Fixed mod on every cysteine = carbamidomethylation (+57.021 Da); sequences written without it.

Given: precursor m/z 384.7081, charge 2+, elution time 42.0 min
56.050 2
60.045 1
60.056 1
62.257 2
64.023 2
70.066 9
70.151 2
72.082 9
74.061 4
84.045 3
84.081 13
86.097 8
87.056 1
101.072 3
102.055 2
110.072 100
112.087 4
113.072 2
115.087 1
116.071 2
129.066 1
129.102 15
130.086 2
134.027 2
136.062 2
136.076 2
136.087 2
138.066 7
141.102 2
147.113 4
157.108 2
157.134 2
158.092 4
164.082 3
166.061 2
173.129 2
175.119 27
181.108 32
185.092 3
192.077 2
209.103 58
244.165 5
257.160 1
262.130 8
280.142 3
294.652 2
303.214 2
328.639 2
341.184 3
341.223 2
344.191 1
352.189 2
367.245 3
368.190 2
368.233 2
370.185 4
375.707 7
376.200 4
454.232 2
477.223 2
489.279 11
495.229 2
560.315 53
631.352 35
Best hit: HAAGASVR (98%)
PTMs: none; Calculated monoisotopic mass: 767.4038 Da; Error: -2.8 ppm; Share of listed intensity explained: 73%; Bond coverage: 5 of 7; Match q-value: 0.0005; Precursor neutral mass: 767.402 Da; Peptide ends: one end was not made by the enzyme; Residues whose order the peaks leave open: G4-S6
Interpreted peaks:
mz,ion
60.045,imm S
72.082,imm V
101.072,int(AG-CO)
110.072,imm H
112.087,imm R-NH3
129.066,int(AG)
157.108,y1-H2O
158.092,y1-NH3
175.119,y1
181.108,a2
209.103,b2
257.160,y2-NH3
262.130,b3-H2O
280.142,b3
344.191,y3-NH3
375.707,p-H2O++
376.200,p-NH3++
477.223,b6-H2O
489.279,y5
495.229,b6
560.315,y6
631.352,y7

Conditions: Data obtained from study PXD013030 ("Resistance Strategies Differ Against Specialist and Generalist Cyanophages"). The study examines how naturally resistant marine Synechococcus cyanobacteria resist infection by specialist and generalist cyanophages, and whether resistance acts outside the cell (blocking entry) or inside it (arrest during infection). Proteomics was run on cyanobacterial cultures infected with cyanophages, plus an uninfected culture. Experimental condition: organism: Synechococcus; treatment: cyanophage infection. Digestion enzyme: trypsin. Acquired on Q Exactive with HCD.